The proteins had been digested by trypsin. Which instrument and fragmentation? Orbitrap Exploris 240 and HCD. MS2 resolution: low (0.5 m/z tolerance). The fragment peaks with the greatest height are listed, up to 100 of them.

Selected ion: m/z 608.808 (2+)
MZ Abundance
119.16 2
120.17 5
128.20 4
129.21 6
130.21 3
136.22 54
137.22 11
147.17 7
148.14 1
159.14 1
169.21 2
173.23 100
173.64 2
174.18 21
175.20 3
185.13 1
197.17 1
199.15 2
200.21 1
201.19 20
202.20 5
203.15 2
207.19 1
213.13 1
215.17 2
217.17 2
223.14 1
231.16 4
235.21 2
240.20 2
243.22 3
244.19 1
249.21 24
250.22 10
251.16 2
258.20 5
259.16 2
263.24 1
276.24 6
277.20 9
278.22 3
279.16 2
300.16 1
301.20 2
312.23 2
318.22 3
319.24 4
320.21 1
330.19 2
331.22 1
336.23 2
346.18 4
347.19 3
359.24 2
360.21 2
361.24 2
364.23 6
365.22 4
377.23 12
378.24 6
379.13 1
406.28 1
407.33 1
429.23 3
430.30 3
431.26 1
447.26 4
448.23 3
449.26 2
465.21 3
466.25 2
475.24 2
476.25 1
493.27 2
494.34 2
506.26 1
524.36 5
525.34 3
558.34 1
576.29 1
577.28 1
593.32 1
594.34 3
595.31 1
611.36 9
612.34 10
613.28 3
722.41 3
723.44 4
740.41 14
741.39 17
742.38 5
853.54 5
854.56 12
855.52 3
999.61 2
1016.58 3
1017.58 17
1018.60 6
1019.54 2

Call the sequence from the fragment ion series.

Given a precursor m/z of 608.808 and a charge of 2+, the neutral mass equals 1215.601 Da.

y ions read from the C-terminal end; the starting point is water plus a proton (19.018):
y1 147.17: +128.15 = K/Q
y2 276.24: +129.07 = E
y3 377.23: +100.99 = T
y4 524.36: +147.13 = F
y5 611.36: +87.00 = S
y6 740.41: +129.05 = E
y7 853.54: +113.13 = L/I
y8 1016.58: +163.04 = Y
Final y -> MH+: 200.03 = a gap (could be A + E, or C + P, or L/I + S, or T + V, in either order)

b ladder as read from the N-terminus, with a proton (1.007) as the base:
b2 201.19: +200.18 = a gap (could be A + E, or C + P, or L/I + S, or T + V, in either order)
b3 364.23: +163.04 = Y

Partial sequence: [200.18 Da]YLESFTE(K/Q). Mass does not tell L from I, so L stands for either.

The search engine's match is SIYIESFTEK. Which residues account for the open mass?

Gap 200.18 -> SI (200.116)
Calculated mass 1215.602 Da; observed 1215.601 Da.

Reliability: 0.99
Identified fragments: 120.17 -> imm(F) | 129.21 -> y1-H2O | 136.22 -> imm(Y) | 147.17 -> y1 | 173.23 -> a2 | 201.19 -> b2 | 258.20 -> y2-H2O | 276.24 -> y2 | 346.18 -> b3-H2O | 360.21 -> y3-NH3 | 364.23 -> b3 | 377.23 -> y3 | 524.36 -> y4 | 594.34 -> y5-NH3 | 611.36 -> y5 | 722.41 -> y6-H2O | 723.44 -> y6-NH3 | 740.41 -> y6 | 853.54 -> y7 | 1016.58 -> y8